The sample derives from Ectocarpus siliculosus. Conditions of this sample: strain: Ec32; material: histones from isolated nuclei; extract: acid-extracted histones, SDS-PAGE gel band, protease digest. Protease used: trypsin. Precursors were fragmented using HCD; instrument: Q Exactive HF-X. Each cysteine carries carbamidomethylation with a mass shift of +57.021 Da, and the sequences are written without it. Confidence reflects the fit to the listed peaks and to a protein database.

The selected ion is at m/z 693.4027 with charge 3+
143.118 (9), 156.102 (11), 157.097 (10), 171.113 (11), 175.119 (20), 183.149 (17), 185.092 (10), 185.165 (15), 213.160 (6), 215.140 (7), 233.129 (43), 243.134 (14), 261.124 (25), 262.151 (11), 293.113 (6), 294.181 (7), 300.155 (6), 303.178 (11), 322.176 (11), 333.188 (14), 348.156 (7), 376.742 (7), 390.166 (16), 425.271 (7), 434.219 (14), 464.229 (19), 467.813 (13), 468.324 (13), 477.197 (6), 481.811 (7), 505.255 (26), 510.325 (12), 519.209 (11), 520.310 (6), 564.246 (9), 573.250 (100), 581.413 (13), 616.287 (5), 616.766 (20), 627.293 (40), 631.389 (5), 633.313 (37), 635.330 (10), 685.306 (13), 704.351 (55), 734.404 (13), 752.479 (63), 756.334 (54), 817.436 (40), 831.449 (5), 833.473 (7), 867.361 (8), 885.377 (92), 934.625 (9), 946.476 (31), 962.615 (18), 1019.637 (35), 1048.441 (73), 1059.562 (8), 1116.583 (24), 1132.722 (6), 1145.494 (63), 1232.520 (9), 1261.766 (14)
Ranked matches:
1) RLVVIGGGPIGLELAQAMQR (0.99)
PTMs: none | Molecular formula: C91H160N28O25S | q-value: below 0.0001 | Protein: Mercuric reductase A (Esi_0098_0083, D7G9I3) | Position in protein: 88-107 | Taxon: Ectocarpus siliculosus | Order taken from the database: R1-V4
Peaks accounted for: y1 at 175.119, y2 at 303.178, y3 at 434.219, y4 at 505.255, y5 at 633.313, y6 at 704.351, y7 at 817.436, y8 at 946.476, y9 at 1059.562, y10 at 1116.583, b4 at 468.324, b5 at 581.413, b8 at 752.479, b8(2+) at 376.742, b9(2+) at 425.271, b10 at 962.615, b10(2+) at 481.811, b11 at 1019.637, b11(2+) at 510.325, b12 at 1132.722, b13 at 1261.766, b13(2+) at 631.389, y5-NH3 at 616.287, a10 at 934.625, int(GLE) at 300.155